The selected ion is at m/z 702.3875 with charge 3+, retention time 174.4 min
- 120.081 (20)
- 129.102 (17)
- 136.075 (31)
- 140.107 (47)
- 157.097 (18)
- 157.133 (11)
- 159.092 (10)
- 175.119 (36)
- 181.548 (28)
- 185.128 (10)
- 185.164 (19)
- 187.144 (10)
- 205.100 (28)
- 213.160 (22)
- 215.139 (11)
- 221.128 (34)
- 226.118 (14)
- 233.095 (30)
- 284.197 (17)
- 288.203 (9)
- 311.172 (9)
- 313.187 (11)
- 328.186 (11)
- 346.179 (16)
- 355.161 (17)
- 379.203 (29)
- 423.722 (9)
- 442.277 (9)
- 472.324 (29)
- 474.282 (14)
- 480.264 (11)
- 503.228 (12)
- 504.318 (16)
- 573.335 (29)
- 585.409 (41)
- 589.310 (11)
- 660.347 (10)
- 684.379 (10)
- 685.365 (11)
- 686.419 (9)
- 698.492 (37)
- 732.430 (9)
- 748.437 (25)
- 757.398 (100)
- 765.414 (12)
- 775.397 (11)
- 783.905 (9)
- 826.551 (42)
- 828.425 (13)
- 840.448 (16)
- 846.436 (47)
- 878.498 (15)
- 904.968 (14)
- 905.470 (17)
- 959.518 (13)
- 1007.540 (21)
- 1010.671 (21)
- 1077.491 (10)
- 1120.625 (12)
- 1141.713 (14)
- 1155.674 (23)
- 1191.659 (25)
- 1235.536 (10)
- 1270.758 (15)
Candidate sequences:
#1 TMLYTPQEMK[+56.0262]QIIK[+56.0262]IR, probable, 90%
Elemental formula: C95H161N23O26S2; Precursor mass error: -0.8 ppm; Share of listed intensity explained: 31%; Bonds covered: 12 of 15; Precursor neutral mass: 2104.141 Da; Order not fixed by the main ion series: T1-M2, Y4-T5, P6-Q7
Assigned peaks:
Imm-Y: 136.075
y(1): 175.119
a(2): 205.100
b(2): 233.095
y(2): 288.203
b(3): 346.179
int. PQE: 355.161
y(3): 472.324
y(4): 585.409
y(5): 698.492
y(11)²⁺: 748.437
y(6): 826.551
y(7): 1010.671
y(8): 1141.713
y(9): 1270.758

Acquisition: Organisms in this study: Escherichia coli and Homo sapiens. Sample details: strain: A549; material: cells; treatment: 4% formaldehyde fixation; dose: 1 mM labeling reagent; time: 30 min labeling; medium: Ham's F-12K with 10% FBS. Proteolysis: trypsin. The fragmentation method was HCD, and the measurements were made on Orbitrap Eclipse.